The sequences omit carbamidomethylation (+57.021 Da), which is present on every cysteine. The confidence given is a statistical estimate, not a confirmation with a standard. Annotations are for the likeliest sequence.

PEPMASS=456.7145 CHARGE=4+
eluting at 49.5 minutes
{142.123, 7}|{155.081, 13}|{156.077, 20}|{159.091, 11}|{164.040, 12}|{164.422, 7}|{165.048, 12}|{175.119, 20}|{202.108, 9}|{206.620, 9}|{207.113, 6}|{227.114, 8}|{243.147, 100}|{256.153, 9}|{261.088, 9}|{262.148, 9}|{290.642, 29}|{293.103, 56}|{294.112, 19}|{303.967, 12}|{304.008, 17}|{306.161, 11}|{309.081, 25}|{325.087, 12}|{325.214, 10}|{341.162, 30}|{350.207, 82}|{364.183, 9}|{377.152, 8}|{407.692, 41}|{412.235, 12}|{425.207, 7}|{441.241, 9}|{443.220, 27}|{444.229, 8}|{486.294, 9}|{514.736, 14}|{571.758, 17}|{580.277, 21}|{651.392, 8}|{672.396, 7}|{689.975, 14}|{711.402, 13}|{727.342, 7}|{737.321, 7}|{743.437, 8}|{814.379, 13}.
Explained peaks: 175.12 (y1 +R), 306.16 (y2 +M), 443.22 (y3 +H), 580.28 (y4 +H), 290.64 (y4 2+), 727.34 (y5 +F), 364.18 (y5 2+), 814.38 (y6 +S), 407.69 (y6 2+), 514.74 (y8 2+ +DV), 571.76 (y9 2+ +N), 155.08 (b2 +GP), 341.16 (b3 +W), 425.21 (y3-H2O), 159.09 (immonium W)
Leading candidate: GPWVNQNDVSFHHMR
P(correct): 99%
Calculated monoisotopic mass: 1822.8322 Da
Error: -1.8 ppm
Explained intensity: 33%
Backbone bonds with an ion: 10 of 14
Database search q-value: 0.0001
From protein: NADH dehydrogenase [ubiquinone] 1 alpha subcomplex subunit 10, mitochondrial (ndufa10, Q6PBM0)
Organism: Danio rerio
Precursor neutral mass: 1822.829 Da
Order not shown by the fragments: G1-P2, V4-Q6, D8-V9

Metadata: Sample source (organism): Danio rerio. The sample: material: photoreceptor outer segments (retina); genotype: bbs1 knockout; time: adult, 5 months; extract: sucrose gradient enriched outer segments. Protease: trypsin. Run on Q Exactive HF, fragmented with HCD.